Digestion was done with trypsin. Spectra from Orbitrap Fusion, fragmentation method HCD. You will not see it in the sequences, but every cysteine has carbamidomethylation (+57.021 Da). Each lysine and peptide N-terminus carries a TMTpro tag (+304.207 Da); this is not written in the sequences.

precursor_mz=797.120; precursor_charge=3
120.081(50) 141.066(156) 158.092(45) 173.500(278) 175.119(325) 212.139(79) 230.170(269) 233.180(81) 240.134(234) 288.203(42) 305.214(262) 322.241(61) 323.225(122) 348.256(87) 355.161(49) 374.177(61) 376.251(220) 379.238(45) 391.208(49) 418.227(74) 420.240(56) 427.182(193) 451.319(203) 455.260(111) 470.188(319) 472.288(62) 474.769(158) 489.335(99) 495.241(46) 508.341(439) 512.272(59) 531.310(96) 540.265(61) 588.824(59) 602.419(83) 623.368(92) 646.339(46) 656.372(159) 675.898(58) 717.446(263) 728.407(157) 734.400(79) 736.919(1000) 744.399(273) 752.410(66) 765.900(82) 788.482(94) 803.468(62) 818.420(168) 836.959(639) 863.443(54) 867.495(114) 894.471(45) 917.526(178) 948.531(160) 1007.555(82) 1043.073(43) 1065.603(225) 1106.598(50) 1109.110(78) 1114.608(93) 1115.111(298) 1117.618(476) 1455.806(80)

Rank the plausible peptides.
  AILDAEPGPRPALQPSPSIR - 99%

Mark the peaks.
158.092: y1-NH3
175.119: y1
288.203: y2
305.214: intact tag
348.256: a1
355.161: AEPG internal
376.251: b1
455.260: y4-NH3
472.288: y4
489.335: b2
602.419: b3
656.372: y6
717.446: b4
728.407: y14-NH3++
736.919: y14++
788.482: b5
803.468: b13++
836.959: y16++
867.495: b14++
894.471: y17++
917.526: b6
1007.555: y19++
1043.073: b18-NH3++
1065.603: y10
1455.806: y14-NH3